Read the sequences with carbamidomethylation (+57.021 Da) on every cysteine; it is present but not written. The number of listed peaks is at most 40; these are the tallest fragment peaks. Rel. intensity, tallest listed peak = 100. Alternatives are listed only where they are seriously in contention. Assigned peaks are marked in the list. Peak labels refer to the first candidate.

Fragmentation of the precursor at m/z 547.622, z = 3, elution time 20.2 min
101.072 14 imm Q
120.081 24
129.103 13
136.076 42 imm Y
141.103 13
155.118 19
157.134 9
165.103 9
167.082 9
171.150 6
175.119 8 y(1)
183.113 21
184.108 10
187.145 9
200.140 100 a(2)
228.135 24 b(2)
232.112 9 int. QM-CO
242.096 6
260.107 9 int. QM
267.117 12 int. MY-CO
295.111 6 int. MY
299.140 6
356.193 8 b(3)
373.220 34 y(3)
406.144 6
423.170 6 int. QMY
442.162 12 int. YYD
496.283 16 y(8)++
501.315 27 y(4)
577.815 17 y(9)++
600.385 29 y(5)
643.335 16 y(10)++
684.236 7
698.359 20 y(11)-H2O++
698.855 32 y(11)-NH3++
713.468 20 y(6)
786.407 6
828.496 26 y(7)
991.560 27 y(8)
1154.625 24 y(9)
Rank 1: NIQMYYDIVKPTR (99%)
Modifications: none; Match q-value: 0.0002; Species: Plasmodium falciparum; Neutral mass: 1639.844 Da; Residues the ladder does not order: N1-I2, P11-T12

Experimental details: The analysed material came from Plasmodium falciparum 3D7. Recorded for this sample: strain: 3D7; material: gametocytes; extract: acid-extracted histones, in-gel digest. The proteins underwent trypsin digestion. Which instrument? Q Exactive Plus.